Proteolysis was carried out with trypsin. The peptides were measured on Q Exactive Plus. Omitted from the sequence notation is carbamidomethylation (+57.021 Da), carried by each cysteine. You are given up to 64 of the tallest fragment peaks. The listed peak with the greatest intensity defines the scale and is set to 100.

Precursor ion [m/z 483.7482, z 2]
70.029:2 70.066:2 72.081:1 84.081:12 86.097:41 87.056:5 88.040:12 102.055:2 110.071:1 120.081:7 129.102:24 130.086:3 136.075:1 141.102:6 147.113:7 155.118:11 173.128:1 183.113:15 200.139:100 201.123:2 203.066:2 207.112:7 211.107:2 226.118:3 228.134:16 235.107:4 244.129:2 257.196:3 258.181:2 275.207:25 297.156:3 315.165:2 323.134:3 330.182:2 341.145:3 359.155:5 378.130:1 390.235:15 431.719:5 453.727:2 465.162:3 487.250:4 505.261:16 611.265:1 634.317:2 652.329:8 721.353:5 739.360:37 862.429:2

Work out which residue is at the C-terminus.
Lysine, K.

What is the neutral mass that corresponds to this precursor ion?
Using (m/z − 1.00728) × 2, the mass is 965.482 Da.

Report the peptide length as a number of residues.
8 residues long.

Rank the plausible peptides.
NISFN[Deamidated]DKK
Chance of being right: 0.99
Alternative assignments: none

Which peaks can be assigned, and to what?
immonium K-NH3: 84.081
immonium L/I: 86.097
a1: 87.056
immonium D: 88.040
immonium F: 120.081
y1-H2O: 129.102
y1-NH3: 130.086
y1: 147.113
internal IS-CO: 173.128
internal IS-H2O: 183.113
a2: 200.139
internal IS: 201.123
internal SF-CO: 207.112
b2-NH3: 211.107
b2: 228.134
internal SF: 235.107
y4-H2O^2: 244.129
y2-H2O: 257.196
y2-NH3: 258.181
y2: 275.207
b3-H2O: 297.156
b3: 315.165
internal N[Deamidated]DK: 359.155
internal FN[Deamidated]D: 378.130
y3: 390.235
internal SFN[Deamidated]D: 465.162
y4-H2O: 487.250
y4: 505.261
y5-H2O: 634.317
y5: 652.329
y6-H2O: 721.353
y6: 739.360